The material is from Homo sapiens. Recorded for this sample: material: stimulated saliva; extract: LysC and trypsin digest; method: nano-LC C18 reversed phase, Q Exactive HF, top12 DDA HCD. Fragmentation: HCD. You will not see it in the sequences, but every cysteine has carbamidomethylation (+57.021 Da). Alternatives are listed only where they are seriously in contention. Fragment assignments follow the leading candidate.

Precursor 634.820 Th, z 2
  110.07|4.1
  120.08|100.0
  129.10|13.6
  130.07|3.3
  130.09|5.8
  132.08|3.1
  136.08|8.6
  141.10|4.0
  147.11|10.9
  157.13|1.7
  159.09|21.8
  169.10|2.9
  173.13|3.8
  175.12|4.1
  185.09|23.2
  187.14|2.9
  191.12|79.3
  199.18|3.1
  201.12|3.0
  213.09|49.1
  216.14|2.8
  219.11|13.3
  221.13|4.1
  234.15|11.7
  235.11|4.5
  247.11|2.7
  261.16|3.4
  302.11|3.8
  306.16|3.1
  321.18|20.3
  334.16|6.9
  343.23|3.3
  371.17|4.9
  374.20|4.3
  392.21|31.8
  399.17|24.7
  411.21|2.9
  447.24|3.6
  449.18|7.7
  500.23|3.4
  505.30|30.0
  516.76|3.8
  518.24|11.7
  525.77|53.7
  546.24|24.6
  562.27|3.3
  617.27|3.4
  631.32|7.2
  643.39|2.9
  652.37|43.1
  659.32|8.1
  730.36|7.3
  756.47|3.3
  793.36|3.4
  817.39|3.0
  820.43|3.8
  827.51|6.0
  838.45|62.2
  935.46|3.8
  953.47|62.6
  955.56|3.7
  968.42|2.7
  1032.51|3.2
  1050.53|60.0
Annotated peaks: y1 = 147.11; y2 = 234.15; y3 = 321.18; y4 = 392.21; y5 = 505.30; y6 = 652.37; y7 = 838.45; y8 = 953.47; y9 = 1050.53; y9^2 = 525.77; b2 = 219.11; b5 = 617.27; y1-18 = 129.10; y1-17 = 130.09; y2-18 = 216.14; y4-18 = 374.20; y7-18 = 820.43; y7-17^2 = 411.21; y8-18 = 935.46; y9-18 = 1032.51; y9-18^2 = 516.76; a2 = 191.12; internal PD-28 = 185.09; internal PD = 213.09; internal FI = 261.16; internal DW = 302.11; internal WF-28 = 306.16; internal WF = 334.16; internal PDW = 399.17; internal WFI = 447.24; internal DWF = 449.18; internal FPDW = 546.24; internal DWFI = 562.27; internal PDWFI = 659.32; internal PDWFIA = 730.36; imm. F = 120.08; imm. W = 159.09
Likeliest peptide: AFPDWFIASSK - 0.99
Formula: C62H85N13O16
Calculated mass: 1267.6237 Da
Share of listed intensity explained: 88%
Cleavages seen: 9 of 10
From protein: Interleukin-36 gamma (IL36G, Q9NZH8)
Protein's organism: Homo sapiens
Neutral mass: 1267.625 Da
Order taken from the database: A1-F2